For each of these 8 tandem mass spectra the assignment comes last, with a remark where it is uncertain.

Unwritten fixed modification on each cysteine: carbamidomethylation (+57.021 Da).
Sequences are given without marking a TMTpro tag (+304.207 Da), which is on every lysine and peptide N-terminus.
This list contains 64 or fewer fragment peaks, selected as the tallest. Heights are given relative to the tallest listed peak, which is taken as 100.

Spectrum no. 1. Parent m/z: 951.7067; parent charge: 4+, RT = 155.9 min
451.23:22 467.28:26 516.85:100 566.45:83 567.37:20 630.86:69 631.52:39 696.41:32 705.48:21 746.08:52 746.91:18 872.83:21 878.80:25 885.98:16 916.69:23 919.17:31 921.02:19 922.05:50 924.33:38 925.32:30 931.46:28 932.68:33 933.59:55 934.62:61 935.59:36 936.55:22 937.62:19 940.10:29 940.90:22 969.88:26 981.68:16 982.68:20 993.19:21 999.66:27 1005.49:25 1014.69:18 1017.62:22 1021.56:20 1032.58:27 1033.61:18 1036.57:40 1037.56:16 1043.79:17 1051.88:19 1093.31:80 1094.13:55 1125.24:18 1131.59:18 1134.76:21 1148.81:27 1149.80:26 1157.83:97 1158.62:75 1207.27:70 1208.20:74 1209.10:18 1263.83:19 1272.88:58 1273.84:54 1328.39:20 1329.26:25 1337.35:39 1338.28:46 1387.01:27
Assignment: ISAEVEVVEMVENDISAFTY(ph)ERTLMMEQR (confidence 30%) or ISAEVEVVEMVENDISAFTYERT(ph)LMMEQR (confidence 20%) or ISAEVEVVEMVENDIS(ph)AFTYERTLMMEQR (confidence 15%) or ISAEVEVVEMVENDISAFT(ph)YERTLMMEQR (confidence 15%)
Same sequence; the site is what is uncertain.
Matched peaks (first sequence):
* 705.48 = b4
* 922.05 = y14^2
* 933.59 = b6
* 981.68 = b15^2
* 1032.58 = b7
* 1033.61 = b7 13C
* 1093.31 = y17^2
* 1125.24 = b18-18^2
* 1131.59 = b8
* 1157.83 = y18^2
* 1207.27 = y19^2
* 1272.88 = y20^2
* 1337.35 = y21^2
* 1387.01 = y22^2

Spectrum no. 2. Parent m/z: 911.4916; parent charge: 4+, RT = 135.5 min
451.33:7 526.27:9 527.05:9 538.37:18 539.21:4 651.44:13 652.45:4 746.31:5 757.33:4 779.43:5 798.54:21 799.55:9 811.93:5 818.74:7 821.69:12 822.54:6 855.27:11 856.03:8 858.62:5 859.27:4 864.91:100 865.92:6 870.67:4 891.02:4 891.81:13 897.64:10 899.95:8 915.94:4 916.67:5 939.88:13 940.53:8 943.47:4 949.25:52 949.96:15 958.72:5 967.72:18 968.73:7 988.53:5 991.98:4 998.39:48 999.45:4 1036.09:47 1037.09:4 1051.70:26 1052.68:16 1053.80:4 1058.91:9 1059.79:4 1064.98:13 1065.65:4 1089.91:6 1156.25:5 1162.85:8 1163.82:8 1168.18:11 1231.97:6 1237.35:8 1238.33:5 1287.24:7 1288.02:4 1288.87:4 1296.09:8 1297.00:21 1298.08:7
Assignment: AGGPLGLSIVGGSDHSSHPFGVQEPGVFISK selected as M+1 (confidence 55%) or AGGPLGLSIVGGSDHSSHPFGVQ(deam)EPGVFISK (confidence 10%)
Either deamidation, or the instrument picked a heavier isotope.
Matched peaks (first sequence):
* 451.33 = y1
* 526.27 = y7^2
* 538.37 = y2
* 539.21 = y2 13C
* 651.44 = y3
* 652.45 = y3 13C
* 798.54 = y4
* 799.55 = y4 13C
* 811.93 = b15^2
* 821.69 = b23^3
* 855.27 = y13^2 or b16^2
* 864.91 = b24^3
* 870.67 = b7
* 897.64 = y5
* 949.25 = b27^3
* 967.72 = b18^2
* 1051.70 = y7
* 1237.35 = y21^2
* 1296.09 = b24^2

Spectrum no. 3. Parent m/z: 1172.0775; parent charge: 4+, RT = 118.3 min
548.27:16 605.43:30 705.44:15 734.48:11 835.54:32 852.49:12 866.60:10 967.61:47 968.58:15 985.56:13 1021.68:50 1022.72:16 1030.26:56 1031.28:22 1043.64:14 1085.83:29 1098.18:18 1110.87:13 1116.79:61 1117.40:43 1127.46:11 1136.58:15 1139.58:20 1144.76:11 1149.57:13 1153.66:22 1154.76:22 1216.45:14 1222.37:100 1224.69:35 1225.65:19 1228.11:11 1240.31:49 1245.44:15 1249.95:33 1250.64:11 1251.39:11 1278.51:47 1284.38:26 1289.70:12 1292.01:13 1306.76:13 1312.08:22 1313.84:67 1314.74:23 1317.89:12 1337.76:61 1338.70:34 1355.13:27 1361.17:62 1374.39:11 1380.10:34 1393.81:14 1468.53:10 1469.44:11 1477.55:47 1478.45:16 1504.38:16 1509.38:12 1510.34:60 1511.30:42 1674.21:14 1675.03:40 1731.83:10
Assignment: ASLEFDGEALPCHPQEQQGVQPLTGCHSGLDSVTEGPK selected as M+1 (confidence 65%) or ASLEFDGEALPCHPQEQQGVQ(deam)PLTGCHSGLDSVTEGPK (confidence 5%) or ASLEFDGEALPCHPQEQQ(deam)GVQPLTGCHSGLDSVTEGPK (confidence 5%) or ASLEFDGEALPCHPQEQ(deam)QGVQPLTGCHSGLDSVTEGPK (confidence 5%)
Matched peaks (first sequence):
* 605.43 = y3
* 705.44 = b4
* 734.48 = y4
* 835.54 = y5
* 852.49 = b5
* 866.60 = b13^2
* 967.61 = b6
* 968.58 = b6 13C
* 985.56 = y25^3
* 1021.68 = y7
* 1022.72 = y7 13C
* 1030.26 = y17^2
* 1043.64 = b16^2
* 1098.18 = b27^3
* 1116.79 = y28^3
* 1136.58 = y8 or b8-17
* 1153.66 = b8
* 1222.37 = b31^3
* 1224.69 = b9
* 1225.65 = b9 13C
* 1240.31 = y32^3
* 1249.95 = b20^2 or y9
* 1278.51 = y33^3
* 1289.70 = y10-17
* 1306.76 = y10
* 1313.84 = b21^2
* 1317.89 = b34^3
* 1337.76 = b10
* 1338.70 = b10 13C
* 1380.10 = b36^3
* 1393.81 = y11
* 1469.44 = b24^2
* 1477.55 = y25^2
* 1731.83 = b13

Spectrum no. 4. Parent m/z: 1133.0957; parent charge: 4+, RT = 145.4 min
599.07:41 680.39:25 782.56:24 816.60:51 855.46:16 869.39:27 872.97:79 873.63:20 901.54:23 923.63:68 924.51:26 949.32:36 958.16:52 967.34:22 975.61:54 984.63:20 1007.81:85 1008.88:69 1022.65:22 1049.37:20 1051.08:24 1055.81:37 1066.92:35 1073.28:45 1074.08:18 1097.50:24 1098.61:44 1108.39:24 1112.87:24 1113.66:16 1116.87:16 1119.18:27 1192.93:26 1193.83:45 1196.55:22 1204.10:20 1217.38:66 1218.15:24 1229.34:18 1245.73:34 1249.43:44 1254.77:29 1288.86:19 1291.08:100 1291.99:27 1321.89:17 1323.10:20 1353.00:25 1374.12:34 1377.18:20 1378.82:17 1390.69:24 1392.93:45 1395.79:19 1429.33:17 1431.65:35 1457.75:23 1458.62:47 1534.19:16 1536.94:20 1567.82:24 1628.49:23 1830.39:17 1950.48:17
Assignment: KEMAQYASNITSVLCQFPSQ(deam)QIANILDSHAATLNR (confidence 45%) or KEMAQYASNITSVLCQFPSQQ(deam)IANILDSHAATLNR (confidence 40%)
Same sequence; the site is what is uncertain.
Matched peaks (first sequence):
* 599.07 = b5^2
* 680.39 = b6^2
* 782.56 = y7
* 816.60 = b9^2
* 869.39 = y8
* 872.97 = b10^2
* 923.63 = b11^2
* 975.61 = y18^2
* 984.63 = y9
* 1049.37 = y19^2
* 1073.28 = b14^2
* 1097.50 = y10
* 1196.55 = b5
* 1217.38 = b16^2
* 1249.43 = y22^2
* 1291.08 = b17^2
* 1392.93 = y25^2
* 1395.79 = y13
* 1567.82 = b22^2

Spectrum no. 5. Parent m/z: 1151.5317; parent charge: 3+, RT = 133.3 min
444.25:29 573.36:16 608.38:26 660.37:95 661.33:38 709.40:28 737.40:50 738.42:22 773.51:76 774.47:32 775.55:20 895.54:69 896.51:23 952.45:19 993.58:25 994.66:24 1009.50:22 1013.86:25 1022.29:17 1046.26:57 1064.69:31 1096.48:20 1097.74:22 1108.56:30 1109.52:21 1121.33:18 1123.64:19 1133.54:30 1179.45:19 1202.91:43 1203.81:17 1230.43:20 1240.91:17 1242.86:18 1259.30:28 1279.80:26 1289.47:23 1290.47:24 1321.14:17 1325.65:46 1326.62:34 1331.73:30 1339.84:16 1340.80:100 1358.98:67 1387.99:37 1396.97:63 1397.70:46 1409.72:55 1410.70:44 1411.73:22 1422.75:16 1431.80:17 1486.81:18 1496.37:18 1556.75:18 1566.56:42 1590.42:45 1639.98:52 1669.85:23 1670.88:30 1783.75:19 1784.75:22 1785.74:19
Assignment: TMATWGGSTQCALDEEGDEDGYLSEGIVR selected as M+1 (confidence 35%) or TMATWGGSTQ(deam)CALDEEGDEDGYLSEGIVR (confidence 25%)
Either deamidation, or the instrument picked a heavier isotope.
Matched peaks (first sequence):
* 444.25 = y4
* 573.36 = y5
* 608.38 = b3
* 660.37 = y6
* 661.33 = y6 13C
* 709.40 = b4
* 773.51 = y7
* 774.47 = y7 13C
* 895.54 = b5
* 896.51 = b5 13C
* 952.45 = b6
* 993.58 = y9
* 1009.50 = b7
* 1022.29 = b16^2
* 1096.48 = b8
* 1108.56 = y10
* 1109.52 = y10 13C
* 1230.43 = b20^2
* 1325.65 = b10
* 1326.62 = b10 13C
* 1396.97 = b23^2
* 1409.72 = y13
* 1410.70 = y13 13C
* 1422.75 = y26^2
* 1556.75 = b12
* 1669.85 = b13

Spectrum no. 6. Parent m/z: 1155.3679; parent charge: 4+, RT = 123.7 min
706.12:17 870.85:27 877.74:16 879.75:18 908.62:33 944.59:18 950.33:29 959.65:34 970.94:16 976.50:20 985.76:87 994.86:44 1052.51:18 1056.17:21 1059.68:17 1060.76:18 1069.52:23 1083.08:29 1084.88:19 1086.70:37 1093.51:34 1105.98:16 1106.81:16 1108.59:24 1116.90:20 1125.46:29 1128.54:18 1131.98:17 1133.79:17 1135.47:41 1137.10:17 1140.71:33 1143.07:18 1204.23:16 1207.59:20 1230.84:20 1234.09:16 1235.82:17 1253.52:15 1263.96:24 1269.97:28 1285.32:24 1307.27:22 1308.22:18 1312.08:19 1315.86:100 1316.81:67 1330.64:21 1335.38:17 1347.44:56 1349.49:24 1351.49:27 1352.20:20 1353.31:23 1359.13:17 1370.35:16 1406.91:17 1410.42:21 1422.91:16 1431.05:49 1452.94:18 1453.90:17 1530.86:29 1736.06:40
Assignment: unknown

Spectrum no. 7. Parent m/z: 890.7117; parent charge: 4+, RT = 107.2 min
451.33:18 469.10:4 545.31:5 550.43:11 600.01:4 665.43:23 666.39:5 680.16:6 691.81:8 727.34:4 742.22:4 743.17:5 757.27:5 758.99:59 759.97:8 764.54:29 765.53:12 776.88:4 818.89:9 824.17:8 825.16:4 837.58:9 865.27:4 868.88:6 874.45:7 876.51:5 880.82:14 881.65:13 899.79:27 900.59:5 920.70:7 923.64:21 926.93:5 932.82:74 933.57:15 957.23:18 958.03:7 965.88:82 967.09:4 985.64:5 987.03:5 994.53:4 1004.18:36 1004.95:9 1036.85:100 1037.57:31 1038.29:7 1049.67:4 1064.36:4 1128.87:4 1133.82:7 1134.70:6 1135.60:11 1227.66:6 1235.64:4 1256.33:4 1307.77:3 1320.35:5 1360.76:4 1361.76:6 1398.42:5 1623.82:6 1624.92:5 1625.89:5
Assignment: EGHSPEGSTVTYHLLGPQEEGEGVVDVK selected as M+1 (confidence 60%) or EGHSPEGSTVTYHLLGPQ(deam)EEGEGVVDVK (confidence 25%)
Either deamidation, or the instrument picked a heavier isotope.
Matched peaks (first sequence):
* 451.33 = y1
* 550.43 = y2
* 665.43 = y3
* 666.39 = y3 13C
* 758.99 = y18^3
* 764.54 = y4
* 765.53 = y4 13C
* 824.17 = y13^2
* 837.58 = b21^3
* 880.82 = y14^2 or b22^3
* 899.79 = b23^3
* 920.70 = y6
* 923.64 = b6-18
* 932.82 = b24^3
* 957.23 = b15^2
* 965.88 = b25^3
* 985.64 = b16^2
* 1004.18 = b26^3
* 1036.85 = b27^3 or y27-18^3
* 1049.67 = y7
* 1235.64 = y9
* 1320.35 = b22^2
* 1398.42 = b24^2

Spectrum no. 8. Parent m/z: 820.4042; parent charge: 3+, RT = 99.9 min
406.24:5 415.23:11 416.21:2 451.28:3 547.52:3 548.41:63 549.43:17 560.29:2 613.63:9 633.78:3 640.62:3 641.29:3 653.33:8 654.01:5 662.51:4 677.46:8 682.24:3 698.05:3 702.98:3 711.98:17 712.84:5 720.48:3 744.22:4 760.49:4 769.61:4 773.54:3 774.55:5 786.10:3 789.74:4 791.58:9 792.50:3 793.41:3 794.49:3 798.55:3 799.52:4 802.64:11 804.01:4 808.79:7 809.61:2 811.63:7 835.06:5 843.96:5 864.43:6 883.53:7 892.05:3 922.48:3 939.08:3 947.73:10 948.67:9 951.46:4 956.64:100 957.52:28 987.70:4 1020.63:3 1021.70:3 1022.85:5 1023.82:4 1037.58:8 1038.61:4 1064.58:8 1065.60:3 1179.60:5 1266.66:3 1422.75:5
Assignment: N(deam)GSNDASLDSGVDMNEPK (confidence 85%) or NGSN(deam)DASLDSGVDMNEPK (confidence 5%)
Same sequence; the site is what is uncertain.
Mass error: +5.2 ppm
Matched peaks (first sequence):
* 451.28 = y1
* 548.41 = y2
* 549.43 = y2 13C
* 662.51 = b11^2
* 677.46 = y3
* 711.98 = b12^2
* 773.54 = y4-18
* 791.58 = y4
* 792.50 = y4 13C
* 798.55 = y12^2
* 835.06 = b14^2
* 864.43 = b6
* 922.48 = y5
* 947.73 = b16-18^2
* 951.46 = b7
* 956.64 = b16^2
* 1037.58 = y6
* 1038.61 = y6 13C
* 1064.58 = b8
* 1065.60 = b8 13C
* 1179.60 = b9
* 1266.66 = b10
* 1422.75 = b12

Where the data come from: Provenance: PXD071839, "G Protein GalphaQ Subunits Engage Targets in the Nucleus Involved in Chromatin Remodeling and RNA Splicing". Material from Homo sapiens was analysed. Biotin labeling (500 µM, 1 h), streptavidin pulldown, on-bead trypsin digestion, TMT10plex labeling, high-pH reversed-phase fractionation into 8 fractions; nano-LC C18 on Orbitrap Fusion with multinotch SPS-MS3; Proteome Discoverer 2.4. Recorded for this sample: strain: HEK293A; material: cells; extract: streptavidin pulldown of biotinylated proteins; multiplexed conditions: Galphaq(Q209L)-TurboID, Galphaq(wild type)-TurboID, TurboID-CaaX control. Digestion was done with trypsin. Note that the data were acquired on Orbitrap Fusion with CID fragmentation. Fragment masses are of low resolution, good to about 0.5 m/z.